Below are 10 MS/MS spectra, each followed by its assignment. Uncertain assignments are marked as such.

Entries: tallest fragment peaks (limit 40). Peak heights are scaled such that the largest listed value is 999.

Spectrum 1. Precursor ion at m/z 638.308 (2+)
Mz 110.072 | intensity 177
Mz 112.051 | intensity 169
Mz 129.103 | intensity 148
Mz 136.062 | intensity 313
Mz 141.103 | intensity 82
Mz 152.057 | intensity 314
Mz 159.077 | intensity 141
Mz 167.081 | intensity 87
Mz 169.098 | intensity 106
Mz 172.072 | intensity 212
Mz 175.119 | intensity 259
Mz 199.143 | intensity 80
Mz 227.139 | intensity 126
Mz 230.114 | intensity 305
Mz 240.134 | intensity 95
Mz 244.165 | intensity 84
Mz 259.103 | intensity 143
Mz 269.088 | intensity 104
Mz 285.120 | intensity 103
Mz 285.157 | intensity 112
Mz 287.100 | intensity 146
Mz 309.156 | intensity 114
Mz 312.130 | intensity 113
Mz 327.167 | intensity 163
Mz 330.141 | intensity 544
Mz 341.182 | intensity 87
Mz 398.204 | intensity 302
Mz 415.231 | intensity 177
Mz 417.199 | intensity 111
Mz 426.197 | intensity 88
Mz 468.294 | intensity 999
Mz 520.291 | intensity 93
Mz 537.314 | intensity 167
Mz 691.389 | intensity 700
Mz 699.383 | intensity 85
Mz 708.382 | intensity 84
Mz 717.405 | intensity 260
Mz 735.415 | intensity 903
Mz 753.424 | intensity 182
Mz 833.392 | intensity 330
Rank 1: ASNGIPTS[Phospho]PPVR
Confidence: confident
Also possible: nothing close
Peak annotations:
- 159.077: b2
- 172.072: NG internal
- 175.119: y1
- 259.103: SNG internal
- 285.157: NGI internal
- 312.130: b4-H2O
- 330.141: b4
- 417.199: y7²⁺
- 426.197: b5-NH3
- 468.294: y4
- 537.314: y5-H3PO4
- 735.415: y7-H3PO4
- 833.392: y7

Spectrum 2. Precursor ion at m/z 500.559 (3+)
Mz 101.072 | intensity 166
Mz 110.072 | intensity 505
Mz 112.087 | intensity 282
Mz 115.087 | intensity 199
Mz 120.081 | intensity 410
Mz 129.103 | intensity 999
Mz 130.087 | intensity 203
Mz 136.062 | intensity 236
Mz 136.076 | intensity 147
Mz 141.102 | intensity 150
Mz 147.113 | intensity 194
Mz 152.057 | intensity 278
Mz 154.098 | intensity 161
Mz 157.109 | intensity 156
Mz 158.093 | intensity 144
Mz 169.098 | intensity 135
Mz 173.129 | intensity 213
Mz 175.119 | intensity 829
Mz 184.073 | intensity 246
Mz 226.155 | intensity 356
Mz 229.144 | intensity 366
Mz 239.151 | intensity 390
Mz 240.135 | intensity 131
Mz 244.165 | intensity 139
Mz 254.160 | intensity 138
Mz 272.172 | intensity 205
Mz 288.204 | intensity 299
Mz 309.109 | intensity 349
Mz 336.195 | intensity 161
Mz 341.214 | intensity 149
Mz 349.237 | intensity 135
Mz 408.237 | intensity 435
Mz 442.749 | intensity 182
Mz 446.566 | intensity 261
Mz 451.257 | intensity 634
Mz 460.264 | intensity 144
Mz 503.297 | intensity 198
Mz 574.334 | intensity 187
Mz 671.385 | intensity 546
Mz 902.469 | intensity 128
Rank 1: no confident match

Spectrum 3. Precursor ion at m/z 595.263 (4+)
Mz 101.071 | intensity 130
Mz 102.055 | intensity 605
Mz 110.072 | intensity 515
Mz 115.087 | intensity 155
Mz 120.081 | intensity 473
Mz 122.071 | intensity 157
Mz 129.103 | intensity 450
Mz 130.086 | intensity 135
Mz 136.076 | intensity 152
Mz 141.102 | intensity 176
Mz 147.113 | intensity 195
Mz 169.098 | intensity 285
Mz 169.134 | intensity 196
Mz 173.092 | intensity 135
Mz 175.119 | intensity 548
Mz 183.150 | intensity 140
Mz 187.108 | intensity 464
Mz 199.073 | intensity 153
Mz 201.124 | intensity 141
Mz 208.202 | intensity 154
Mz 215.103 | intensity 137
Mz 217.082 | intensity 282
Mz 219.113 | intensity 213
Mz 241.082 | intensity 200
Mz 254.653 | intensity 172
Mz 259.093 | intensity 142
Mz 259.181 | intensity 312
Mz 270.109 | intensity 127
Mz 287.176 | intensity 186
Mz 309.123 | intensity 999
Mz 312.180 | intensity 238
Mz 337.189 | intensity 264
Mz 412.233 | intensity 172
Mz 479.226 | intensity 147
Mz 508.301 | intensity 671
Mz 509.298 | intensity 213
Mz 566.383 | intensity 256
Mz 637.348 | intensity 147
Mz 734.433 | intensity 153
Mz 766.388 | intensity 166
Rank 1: KKVEEESEEVS[Phospho]EEEEPVHR
Confidence: possible
Also possible: KKVEEES[Phospho]EEVSEEEEPVHR (unlikely)
Peak annotations (top candidate):
- 102.055: imm(E)
- 110.072: imm(H)
- 129.103: b2²⁺
- 175.119: y1
- 254.653: y4²⁺
- 312.180: y2
- 508.301: y4
- 637.348: y5
- 766.388: y6

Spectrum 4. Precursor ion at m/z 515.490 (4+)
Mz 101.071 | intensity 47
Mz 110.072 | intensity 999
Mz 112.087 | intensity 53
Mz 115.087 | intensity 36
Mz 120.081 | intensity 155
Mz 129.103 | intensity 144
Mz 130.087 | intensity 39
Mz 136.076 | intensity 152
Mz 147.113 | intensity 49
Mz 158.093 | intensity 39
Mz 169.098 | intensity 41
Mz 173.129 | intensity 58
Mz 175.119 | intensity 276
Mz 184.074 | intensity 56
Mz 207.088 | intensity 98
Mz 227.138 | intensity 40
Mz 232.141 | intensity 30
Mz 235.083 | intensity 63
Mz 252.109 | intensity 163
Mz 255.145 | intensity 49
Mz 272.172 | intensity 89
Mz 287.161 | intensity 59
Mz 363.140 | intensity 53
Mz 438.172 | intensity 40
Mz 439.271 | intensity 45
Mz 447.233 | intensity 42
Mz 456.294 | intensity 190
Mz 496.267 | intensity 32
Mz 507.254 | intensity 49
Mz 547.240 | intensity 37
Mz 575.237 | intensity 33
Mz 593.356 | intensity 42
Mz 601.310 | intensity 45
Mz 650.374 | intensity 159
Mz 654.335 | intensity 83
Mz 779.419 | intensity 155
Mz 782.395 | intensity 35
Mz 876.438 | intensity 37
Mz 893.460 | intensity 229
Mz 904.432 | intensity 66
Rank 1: IRDS[Phospho]FSQYSLQSASHPR
Confidence: possible
Also possible: IRDSFSQYS[Phospho]LQSASHPR (unlikely); IRDSFS[Phospho]QYSLQSASHPR (unlikely); IRDSFSQY[Phospho]SLQSASHPR (unlikely)
Peak annotations (top candidate):
- 101.071: imm(Q)
- 110.072: imm(H)
- 112.087: imm(R-NH3)
- 120.081: imm(F)
- 136.076: imm(Y)
- 158.093: y1-NH3
- 175.119: y1
- 255.145: y2-NH3
- 272.172: y2
- 496.267: y4
- 601.310: b5-H3PO4
- 654.335: y6
- 782.395: y7

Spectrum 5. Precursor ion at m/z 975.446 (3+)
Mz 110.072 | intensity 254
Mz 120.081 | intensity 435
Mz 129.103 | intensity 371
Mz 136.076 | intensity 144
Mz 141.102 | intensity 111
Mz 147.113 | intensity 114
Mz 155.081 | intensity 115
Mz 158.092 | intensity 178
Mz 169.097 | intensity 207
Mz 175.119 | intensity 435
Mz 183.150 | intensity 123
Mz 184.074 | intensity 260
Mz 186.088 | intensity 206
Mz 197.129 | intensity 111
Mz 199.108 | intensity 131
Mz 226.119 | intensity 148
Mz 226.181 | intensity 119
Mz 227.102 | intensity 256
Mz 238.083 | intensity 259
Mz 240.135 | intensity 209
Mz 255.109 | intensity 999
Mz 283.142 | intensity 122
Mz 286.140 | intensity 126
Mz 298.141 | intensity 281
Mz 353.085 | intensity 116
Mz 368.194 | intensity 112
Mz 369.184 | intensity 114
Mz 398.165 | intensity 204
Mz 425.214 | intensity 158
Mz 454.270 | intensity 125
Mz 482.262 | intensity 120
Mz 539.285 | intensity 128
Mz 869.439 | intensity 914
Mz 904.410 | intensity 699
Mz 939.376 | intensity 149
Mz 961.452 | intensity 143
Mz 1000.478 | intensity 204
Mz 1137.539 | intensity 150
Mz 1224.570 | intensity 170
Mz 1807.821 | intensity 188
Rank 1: NAS[Phospho]LGPEAALLPGQDWSHMPQFQGHR
Confidence: probable
Also possible: nothing close
Peak annotations:
- 110.072: imm(H)
- 120.081: imm(F)
- 155.081: GP internal
- 158.092: a2
- 175.119: y1
- 186.088: b2
- 199.108: PE-CO internal
- 226.119: PQ internal
- 227.102: PE internal
- 255.109: b3-H3PO4
- 283.142: PGQ internal
- 298.141: PEA internal
- 353.085: b3
- 368.194: b4-H3PO4
- 398.165: PGQD internal
- 425.214: b5-H3PO4
- 482.262: PEAAL internal
- 869.439: y7
- 904.410: y15²⁺
- 1000.478: y8
- 1137.539: y9
- 1224.570: y10
- 1807.821: y15

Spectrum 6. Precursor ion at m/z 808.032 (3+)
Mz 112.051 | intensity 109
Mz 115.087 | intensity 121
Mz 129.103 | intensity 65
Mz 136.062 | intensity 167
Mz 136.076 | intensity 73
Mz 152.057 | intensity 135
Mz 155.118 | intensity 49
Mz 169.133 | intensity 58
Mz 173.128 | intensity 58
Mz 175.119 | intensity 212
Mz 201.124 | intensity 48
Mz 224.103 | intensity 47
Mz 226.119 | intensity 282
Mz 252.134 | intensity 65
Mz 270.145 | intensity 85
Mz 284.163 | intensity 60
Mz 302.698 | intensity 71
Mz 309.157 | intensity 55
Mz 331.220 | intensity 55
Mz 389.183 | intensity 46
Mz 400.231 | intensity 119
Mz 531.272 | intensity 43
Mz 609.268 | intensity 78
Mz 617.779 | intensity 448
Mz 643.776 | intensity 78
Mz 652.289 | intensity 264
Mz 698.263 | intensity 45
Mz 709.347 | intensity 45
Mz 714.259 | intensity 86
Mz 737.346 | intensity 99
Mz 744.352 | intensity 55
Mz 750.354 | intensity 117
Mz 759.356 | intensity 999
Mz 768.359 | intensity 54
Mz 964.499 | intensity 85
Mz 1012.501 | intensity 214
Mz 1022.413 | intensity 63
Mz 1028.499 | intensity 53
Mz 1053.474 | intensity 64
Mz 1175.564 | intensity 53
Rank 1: RSS[Phospho]M[Oxidation]VGPPNPQYPQQQMPQR
Confidence: possible
Also possible: RS[Phospho]SM[Oxidation]VGPPNPQYPQQQMPQR (possible)
Peak annotations (top candidate):
- 136.076: imm(Y)
- 175.119: y1
- 400.231: y3
- 531.272: y4
- 714.259: b6
- 1012.501: y8
- 1022.413: b9
- 1175.564: y9

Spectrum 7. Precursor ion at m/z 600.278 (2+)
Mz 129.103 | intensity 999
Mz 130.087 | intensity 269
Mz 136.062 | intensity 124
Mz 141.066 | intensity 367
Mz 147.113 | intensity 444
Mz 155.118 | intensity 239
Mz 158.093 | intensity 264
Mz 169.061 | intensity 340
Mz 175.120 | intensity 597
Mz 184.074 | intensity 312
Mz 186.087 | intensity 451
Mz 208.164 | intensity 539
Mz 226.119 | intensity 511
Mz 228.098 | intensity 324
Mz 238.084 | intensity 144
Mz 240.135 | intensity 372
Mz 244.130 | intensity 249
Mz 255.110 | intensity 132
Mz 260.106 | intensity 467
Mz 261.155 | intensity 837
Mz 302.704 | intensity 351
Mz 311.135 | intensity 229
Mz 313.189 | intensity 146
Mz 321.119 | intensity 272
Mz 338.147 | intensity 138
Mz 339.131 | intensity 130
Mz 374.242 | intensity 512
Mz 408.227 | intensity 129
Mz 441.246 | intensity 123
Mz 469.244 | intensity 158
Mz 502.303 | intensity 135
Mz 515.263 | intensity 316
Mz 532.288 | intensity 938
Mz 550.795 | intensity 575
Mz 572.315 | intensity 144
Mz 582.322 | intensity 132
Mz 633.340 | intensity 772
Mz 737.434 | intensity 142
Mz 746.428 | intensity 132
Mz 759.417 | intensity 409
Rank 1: ANS[Phospho]TIMQLNK
Confidence: probable
Also possible: ANST[Phospho]IMQLNK (unlikely)
Peak annotations (top candidate):
- 129.103: y1-H2O
- 130.087: y1-NH3
- 147.113: y1
- 158.093: a2
- 169.061: b2-NH3
- 186.087: b2
- 244.130: y2-NH3
- 255.110: b3-H3PO4
- 261.155: y2
- 374.242: y3
- 469.244: b5-H3PO4
- 502.303: y4
- 633.340: y5
- 746.428: y6

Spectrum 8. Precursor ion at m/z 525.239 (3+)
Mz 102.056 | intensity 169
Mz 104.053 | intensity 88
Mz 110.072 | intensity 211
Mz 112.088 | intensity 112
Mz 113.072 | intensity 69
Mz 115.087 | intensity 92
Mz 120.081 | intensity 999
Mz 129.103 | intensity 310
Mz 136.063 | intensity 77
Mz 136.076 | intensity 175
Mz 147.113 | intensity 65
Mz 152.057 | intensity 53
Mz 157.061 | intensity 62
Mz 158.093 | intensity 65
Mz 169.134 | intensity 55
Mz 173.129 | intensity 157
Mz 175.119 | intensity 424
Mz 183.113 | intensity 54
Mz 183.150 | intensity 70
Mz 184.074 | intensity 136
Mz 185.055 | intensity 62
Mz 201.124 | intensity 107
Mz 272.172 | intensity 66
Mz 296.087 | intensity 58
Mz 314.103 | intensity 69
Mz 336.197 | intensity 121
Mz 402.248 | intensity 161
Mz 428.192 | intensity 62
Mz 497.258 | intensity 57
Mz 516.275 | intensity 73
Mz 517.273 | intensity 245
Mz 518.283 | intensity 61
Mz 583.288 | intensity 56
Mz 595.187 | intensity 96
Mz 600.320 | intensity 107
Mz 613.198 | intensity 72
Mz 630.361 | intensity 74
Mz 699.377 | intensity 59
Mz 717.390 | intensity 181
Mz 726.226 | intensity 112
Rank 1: RSS[Phospho]DSMLSIDLNR
Confidence: possible
Also possible: RS[Phospho]SDSMLSIDLNR (possible)
Peak annotations (top candidate):
- 104.053: imm(M)
- 112.088: imm(R-NH3)
- 158.093: y1-NH3
- 175.119: y1
- 402.248: y3
- 428.192: b4-H3PO4
- 517.273: y4
- 595.187: b5-H2O
- 613.198: b5
- 630.361: y5
- 699.377: y6-H2O
- 717.390: y6
- 726.226: b6-H2O

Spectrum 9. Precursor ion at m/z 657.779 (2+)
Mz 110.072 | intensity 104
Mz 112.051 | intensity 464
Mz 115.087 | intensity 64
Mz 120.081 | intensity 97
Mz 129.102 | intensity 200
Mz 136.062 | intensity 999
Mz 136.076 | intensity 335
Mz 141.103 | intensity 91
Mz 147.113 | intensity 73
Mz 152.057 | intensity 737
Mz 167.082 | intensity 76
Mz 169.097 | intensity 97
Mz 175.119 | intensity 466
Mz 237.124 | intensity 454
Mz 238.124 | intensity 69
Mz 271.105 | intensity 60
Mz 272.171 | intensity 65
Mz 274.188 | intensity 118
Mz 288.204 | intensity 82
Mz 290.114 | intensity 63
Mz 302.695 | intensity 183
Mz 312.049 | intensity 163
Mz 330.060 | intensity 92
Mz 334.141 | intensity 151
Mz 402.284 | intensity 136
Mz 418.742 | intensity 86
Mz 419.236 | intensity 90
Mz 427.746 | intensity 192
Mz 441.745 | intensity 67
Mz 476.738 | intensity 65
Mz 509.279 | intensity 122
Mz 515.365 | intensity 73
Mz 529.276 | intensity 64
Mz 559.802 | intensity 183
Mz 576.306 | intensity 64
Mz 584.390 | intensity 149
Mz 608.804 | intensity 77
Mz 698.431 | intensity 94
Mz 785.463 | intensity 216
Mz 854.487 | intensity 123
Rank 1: TYS[Phospho]SNS[Phospho]IKVR
Confidence: likely
Also possible: T[Phospho]YSSNS[Phospho]IKVR (unlikely)
Peak annotations (top candidate):
- 136.076: imm(Y)
- 175.119: y1
- 237.124: a2
- 274.188: y2
- 334.141: b3-H3PO4
- 402.284: y3
- 476.738: y8-H3PO4²⁺
- 515.365: y4
- 584.390: y5-H3PO4
- 698.431: y6-H3PO4
- 785.463: y7-H3PO4

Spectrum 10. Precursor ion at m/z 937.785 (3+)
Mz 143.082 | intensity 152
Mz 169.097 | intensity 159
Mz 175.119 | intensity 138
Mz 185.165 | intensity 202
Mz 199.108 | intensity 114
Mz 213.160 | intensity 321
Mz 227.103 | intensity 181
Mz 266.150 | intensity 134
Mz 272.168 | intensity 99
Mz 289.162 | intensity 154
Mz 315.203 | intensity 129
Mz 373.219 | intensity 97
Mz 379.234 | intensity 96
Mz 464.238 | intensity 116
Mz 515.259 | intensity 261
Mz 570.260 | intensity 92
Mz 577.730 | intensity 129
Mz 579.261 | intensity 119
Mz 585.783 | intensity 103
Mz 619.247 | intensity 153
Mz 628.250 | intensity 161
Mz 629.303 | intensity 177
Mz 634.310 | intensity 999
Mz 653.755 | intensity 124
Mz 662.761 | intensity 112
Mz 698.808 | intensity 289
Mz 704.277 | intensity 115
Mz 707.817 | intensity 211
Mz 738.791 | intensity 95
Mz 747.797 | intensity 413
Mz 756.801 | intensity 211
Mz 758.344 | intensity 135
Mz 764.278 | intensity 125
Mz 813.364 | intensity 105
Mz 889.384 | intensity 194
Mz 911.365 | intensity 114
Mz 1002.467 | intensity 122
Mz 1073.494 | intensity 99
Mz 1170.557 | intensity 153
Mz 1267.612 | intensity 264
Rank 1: VLVANSGPVNVST[Phospho]PEPPALMENPENR
Confidence: possible
Also possible: VLVANSGPVNVS[Phospho]TPEPPALMENPENR (unlikely); VLVANS[Phospho]GPVNVSTPEPPALMENPENR (unlikely)
Peak annotations (top candidate):
- 169.097: PA internal
- 175.119: y1
- 185.165: a2
- 199.108: PE-CO internal
- 213.160: b2
- 227.103: PE internal
- 266.150: PPA internal
- 289.162: y2
- 379.234: PPAL internal
- 515.259: y4
- 585.783: y10²⁺
- 629.303: y5
- 634.310: y11²⁺
- 758.344: y6
- 889.384: y7
- 1002.467: y8
- 1170.557: y10
- 1267.612: y11

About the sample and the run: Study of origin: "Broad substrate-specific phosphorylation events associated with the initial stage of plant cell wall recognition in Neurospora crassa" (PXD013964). Sample: Neurospora crassa. The proteins underwent trypsin digestion. Run on Q Exactive.